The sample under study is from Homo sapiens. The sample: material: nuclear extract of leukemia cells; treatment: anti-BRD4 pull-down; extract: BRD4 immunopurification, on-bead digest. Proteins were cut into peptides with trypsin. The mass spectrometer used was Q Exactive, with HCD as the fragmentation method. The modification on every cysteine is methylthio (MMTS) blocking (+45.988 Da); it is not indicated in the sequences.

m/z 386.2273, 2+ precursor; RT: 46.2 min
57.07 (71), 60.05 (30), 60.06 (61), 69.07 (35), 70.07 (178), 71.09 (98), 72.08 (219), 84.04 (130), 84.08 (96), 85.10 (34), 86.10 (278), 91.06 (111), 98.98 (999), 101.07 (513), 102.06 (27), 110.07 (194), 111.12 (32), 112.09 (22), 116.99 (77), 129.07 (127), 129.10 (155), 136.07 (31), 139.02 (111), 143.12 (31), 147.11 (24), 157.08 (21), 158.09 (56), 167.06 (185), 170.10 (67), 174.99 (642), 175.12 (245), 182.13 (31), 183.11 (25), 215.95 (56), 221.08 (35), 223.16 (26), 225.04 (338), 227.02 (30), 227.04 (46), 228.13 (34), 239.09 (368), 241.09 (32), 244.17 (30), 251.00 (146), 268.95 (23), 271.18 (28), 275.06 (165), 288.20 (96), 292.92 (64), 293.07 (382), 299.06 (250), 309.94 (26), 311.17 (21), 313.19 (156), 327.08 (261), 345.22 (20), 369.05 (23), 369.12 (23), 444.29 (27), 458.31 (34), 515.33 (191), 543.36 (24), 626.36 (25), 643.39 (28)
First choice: GAQGGLLR
Reliability: confident, 98%
Modified residues: none | Theoretical neutral mass: 770.4399 Da | Mass error: +0.2 ppm | Explained intensity: 23% | Backbone bonds with an ion: 5 of 7 | Protein: DNA oxidative demethylase ALKBH2 (ALKBH2, Q6NS38) | Position in protein: 8-15 | Taxon: Homo sapiens | Observed mass: 770.440 Da
Matched peaks:
57.07 71 n/a
60.05 30 n/a
60.06 61 n/a
69.07 35 n/a
70.07 178 n/a
71.09 98 n/a
72.08 219 n/a
84.04 130 imm(Q-NH3)
84.08 96 n/a
85.10 34 n/a
86.10 278 imm(L/I)
91.06 111 n/a
98.98 999 n/a
101.07 513 a2
102.06 27 n/a
110.07 194 n/a
111.12 32 n/a
112.09 22 imm(R-NH3)
116.99 77 n/a
129.07 127 b2
129.10 155 n/a
136.07 31 n/a
139.02 111 n/a
143.12 31 n/a
147.11 24 n/a
157.08 21 n/a
158.09 56 y1-NH3
167.06 185 n/a
170.10 67 n/a
174.99 642 n/a
175.12 245 y1
182.13 31 n/a
183.11 25 n/a
215.95 56 n/a
221.08 35 n/a
223.16 26 n/a
225.04 338 n/a
227.02 30 n/a
227.04 46 n/a
228.13 34 internal-GGL
239.09 368 n/a
241.09 32 n/a
244.17 30 n/a
251.00 146 n/a
268.95 23 n/a
271.18 28 y2-NH3
275.06 165 n/a
288.20 96 y2
292.92 64 n/a
293.07 382 n/a
299.06 250 n/a
309.94 26 n/a
311.17 21 n/a
313.19 156 n/a
327.08 261 n/a
345.22 20 n/a
369.05 23 n/a
369.12 23 n/a
444.29 27 n/a
458.31 34 y4
515.33 191 y5
543.36 24 n/a
626.36 25 y6-NH3
643.39 28 y6